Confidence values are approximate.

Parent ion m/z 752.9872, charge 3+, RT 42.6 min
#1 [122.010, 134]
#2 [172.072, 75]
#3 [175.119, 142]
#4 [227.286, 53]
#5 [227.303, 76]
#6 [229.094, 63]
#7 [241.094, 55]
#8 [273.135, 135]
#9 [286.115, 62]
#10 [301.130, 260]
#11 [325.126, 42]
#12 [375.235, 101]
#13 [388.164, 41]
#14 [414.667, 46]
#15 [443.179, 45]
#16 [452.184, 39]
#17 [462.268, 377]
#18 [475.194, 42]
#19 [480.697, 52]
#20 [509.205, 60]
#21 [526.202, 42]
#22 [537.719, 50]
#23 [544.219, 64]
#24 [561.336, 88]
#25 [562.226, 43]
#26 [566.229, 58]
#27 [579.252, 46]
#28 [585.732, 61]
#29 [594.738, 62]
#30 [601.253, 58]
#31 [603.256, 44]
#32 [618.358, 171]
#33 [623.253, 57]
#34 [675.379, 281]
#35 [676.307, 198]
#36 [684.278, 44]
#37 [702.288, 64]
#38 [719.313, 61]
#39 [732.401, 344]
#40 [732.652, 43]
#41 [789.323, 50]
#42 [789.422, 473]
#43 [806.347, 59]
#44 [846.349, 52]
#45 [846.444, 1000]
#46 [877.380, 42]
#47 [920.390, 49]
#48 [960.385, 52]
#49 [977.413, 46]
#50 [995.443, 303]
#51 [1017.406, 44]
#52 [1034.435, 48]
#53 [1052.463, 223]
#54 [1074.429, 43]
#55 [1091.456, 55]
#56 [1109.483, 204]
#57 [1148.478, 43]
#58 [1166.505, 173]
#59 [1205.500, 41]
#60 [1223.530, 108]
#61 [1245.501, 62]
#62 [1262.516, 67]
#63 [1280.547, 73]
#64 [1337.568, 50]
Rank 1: HYSSSR(cit)SGGGGGGGGC(mmts)GGGGGVSSLR
Confidence: very likely
Modified residues: citrullination on R6 and methylthio (MMTS) blocking on C16
Theoretical neutral mass: 2255.9396 Da
Explained intensity: 85%
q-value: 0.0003
Protein: Keratin, type I cytoskeletal 10 (KRT10, P13645)
Residues: 10-35
Organism: Homo sapiens
Precursor neutral mass: 2255.940 Da
Order taken from the database: H1-Y2, S24-L25
Peak identities:
172.072 GGG internal
175.119 y1
229.094 b4-H2O++
273.135 a2
301.130 b2
375.235 y3
388.164 b3
452.184 b9-NH3++
462.268 y4
475.194 b4
480.697 b10-NH3++
509.205 b11-NH3++
537.719 b12-NH3++
544.219 b5-H2O
561.336 y5
562.226 b5
566.229 b13-NH3++
594.738 b14-NH3++
603.256 b14++
618.358 y6
623.253 b15-NH3++
675.379 y7
702.288 b6-NH3
719.313 b6
732.401 y8
789.323 b7-NH3
789.422 y9
806.347 b7
846.444 y10
920.390 b9
960.385 b10-NH3
977.413 b10
995.443 y11
1017.406 b11-NH3
1034.435 b11
1052.463 y12
1074.429 b12-NH3
1091.456 b12
1109.483 y13
1148.478 b13
1166.505 y14
1205.500 b14
1223.530 y15
1245.501 b15-NH3
1262.516 b15
1280.547 y16
1337.568 y17

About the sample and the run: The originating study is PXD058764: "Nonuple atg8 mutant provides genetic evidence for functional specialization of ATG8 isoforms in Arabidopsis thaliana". The sample under study is from Arabidopsis thaliana. Conditions of this sample: strain: Col-0; material: seedlings, 7-day-old; extract: streptavidin pull-down of biotinylated proteins, on-bead trypsin digest. Digestion: trypsin. Acquired on Orbitrap Exploris 480 with HCD.